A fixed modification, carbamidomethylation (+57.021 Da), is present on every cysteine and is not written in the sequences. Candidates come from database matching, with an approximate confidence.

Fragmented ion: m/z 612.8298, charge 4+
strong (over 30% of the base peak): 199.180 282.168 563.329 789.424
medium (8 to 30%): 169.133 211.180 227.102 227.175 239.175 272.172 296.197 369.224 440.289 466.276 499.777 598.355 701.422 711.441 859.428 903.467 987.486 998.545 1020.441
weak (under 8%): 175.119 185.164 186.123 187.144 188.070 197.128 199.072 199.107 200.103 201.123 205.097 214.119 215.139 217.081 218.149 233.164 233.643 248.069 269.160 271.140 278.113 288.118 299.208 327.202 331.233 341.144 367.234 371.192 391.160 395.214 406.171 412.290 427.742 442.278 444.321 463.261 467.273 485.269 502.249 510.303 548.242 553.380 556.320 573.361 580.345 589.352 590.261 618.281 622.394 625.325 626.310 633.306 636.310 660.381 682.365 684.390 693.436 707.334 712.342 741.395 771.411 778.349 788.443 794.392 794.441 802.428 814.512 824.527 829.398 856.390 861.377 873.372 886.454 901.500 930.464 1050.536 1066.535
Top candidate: ILGGVISAISEAAAQYNPEPPPPR with an M+1 precursor
Probability: 0.90
Could also be: -
PTMs: none; Bond coverage: 12 of 23; From protein: Calpain small subunit 1 (CAPNS1, P04632); Protein's organism: Homo sapiens; Precursor neutral mass: 2447.290 Da (M+1 peak)
Marked peaks:
mz,ion
175.119,y1
199.072,int SE-H2O
199.107,int PE-CO
199.180,a2
200.103,int AQ
201.123,int IS
214.119,int GGV
217.081,int SE
227.102,int PE
227.175,b2
233.643,y4^2+
271.140,int AAQ
272.172,y2
278.113,int YN
282.168,y5^2+
288.118,int SEA
327.202,int LGGV
341.144,int NPE
369.224,y3
395.214,y7^2+
406.171,int QYN
412.290,a5
440.289,b5
466.276,y4
563.329,y5
622.394,b7-H2O
693.436,b8-H2O
711.441,b8
771.411,y7-H2O
789.424,y7
824.527,b9
903.467,y8
1066.535,y9

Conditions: The analysed material came from Homo sapiens. The sample: material: lung tissue; clinical group: adjacent non-malignant lung tissue; method: nanoLC-MS/MS, Q Exactive Plus, data-dependent, label-free. The digesting enzyme was trypsin. Frag. method: HCD.